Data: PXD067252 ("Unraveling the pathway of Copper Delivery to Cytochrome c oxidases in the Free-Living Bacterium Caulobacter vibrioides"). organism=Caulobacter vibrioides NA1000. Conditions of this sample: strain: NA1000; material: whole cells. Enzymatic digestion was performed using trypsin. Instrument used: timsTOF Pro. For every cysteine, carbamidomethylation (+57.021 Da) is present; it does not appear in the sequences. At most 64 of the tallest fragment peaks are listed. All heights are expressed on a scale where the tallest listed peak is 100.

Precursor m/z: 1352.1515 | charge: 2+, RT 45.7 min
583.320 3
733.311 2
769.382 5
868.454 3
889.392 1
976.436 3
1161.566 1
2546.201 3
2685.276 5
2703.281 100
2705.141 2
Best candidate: GVQQAVDAVNGEIFDALSGVDAEDQR [about even, 60%] or anything else [about even, 40%]
Marked peaks:
583.320 3 b6
733.311 2 y6
769.382 5 b8
868.454 3 b9
889.392 1 y8
976.436 3 y9
1161.566 1 ?
2546.201 3 ?
2685.276 5 ?
2703.281 100 prec
2705.141 2 ?